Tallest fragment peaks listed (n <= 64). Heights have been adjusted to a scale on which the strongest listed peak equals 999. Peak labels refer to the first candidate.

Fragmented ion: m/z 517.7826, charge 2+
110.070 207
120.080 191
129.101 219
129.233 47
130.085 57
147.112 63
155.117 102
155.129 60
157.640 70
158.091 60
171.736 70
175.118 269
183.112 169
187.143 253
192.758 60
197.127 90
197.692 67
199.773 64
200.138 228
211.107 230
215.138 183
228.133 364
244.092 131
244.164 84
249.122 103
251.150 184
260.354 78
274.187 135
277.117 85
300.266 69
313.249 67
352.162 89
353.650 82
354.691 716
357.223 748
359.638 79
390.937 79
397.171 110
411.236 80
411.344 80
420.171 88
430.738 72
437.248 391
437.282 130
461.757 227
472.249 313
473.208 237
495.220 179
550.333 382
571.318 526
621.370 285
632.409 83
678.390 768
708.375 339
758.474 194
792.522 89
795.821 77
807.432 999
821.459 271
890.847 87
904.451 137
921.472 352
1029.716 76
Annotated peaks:
158.091  y(1)-17
175.118  y(1)
200.138  a(2)
211.107  b(2)-17
228.133  b(2)
274.187  y(2)
397.171  b(4)-17
437.248  y(3)
550.333  y(4)
621.370  y(5)
678.390  y(6)
807.432  y(7)
904.451  y(8)-17
921.472  y(8)
Hits:
#1 LNEGAIYVR (confidence 0.99)
Molecular formula: C46H75N13O14 | Calculated monoisotopic mass: 1033.5556 Da | Precursor error: -4.8 ppm | Share of listed intensity explained: 38% | Observed mass: 1033.551 Da

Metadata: Organism: Flavobacterium johnsoniae UW101. Recorded for this sample: strain: UW101; material: soluble fraction; extract: SDS-PAGE gel bands, trypsin digest. Enzymatic digestion was performed using trypsin. The instrument in this experiment was Orbitrap Fusion Lumos.